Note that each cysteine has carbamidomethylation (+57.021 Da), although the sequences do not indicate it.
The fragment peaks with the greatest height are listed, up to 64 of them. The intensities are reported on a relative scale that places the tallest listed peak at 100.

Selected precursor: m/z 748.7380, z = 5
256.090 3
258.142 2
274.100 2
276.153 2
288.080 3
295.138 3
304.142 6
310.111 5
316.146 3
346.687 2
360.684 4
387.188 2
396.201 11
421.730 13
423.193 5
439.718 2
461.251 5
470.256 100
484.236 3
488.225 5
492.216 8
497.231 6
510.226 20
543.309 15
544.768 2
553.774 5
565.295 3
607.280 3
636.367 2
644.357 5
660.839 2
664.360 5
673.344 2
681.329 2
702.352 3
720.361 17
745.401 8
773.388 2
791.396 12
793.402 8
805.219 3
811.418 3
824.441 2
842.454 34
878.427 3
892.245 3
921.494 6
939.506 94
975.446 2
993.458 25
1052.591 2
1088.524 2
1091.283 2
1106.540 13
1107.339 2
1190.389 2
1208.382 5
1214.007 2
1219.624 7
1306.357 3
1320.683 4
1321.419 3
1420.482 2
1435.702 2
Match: GHDLSPLASDILTNTS(ph)GSM(ox)DEGDDYLPPTTPAVEK 0.35; GHDLSPLASDILTNTSGS(ph)M(ox)DEGDDYLPPTTPAVEK 0.30; GHDLSPLASDILTNT(ph)SGSM(ox)DEGDDYLPPTTPAVEK 0.20; GHDLSPLASDILTNTSGSM(ox)DEGDDY(ph)LPPTTPAVEK 0.10
Protein: Microtubule-associated protein 2 (Map2, P15146)
Residues: 724-758
Organism: Rattus norvegicus
Measured neutral mass: 3738.654 Da
Peak labels under the best match:
- 256.090: ASD-H2O internal
- 258.142: y2-H2O
- 274.100: ASD internal
- 276.153: y2
- 288.080: GDD internal
- 295.138: b6-H2O++
- 304.142: b6++
- 310.111: b3
- 316.146: DLS internal
- 360.684: b7++
- 396.201: b8++
- 421.730: y8++
- 423.193: b4
- 439.718: b9++
- 461.251: y9-H2O++
- 470.256: y9++
- 484.236: PLASD internal
- 488.225: b10-H2O++
- 492.216: b5-H2O
- 497.231: b10++
- 510.226: b5
- 543.309: y5
- 544.768: b11-H2O++
- 553.774: b11++
- 565.295: PPTTPA internal
- 607.280: b6
- 644.357: y6
- 660.839: b13++
- 702.352: b7-H2O
- 720.361: b7
- 745.401: y7
- 773.388: b8-H2O
- 791.396: b8
- 824.441: y8-H2O
- 842.454: y8
- 878.427: b9
- 921.494: y9-H2O
- 939.506: y9
- 975.446: b10-H2O
- 993.458: b10
- 1052.591: y10
- 1088.524: b11-H2O
- 1106.540: b11
- 1214.007: b24-H3PO4++
- 1219.624: b12

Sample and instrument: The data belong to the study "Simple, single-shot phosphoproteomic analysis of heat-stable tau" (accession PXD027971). The study's record names Macaca mulatta and Rattus norvegicus. Cleaved with trypsin. The data come from Q Exactive.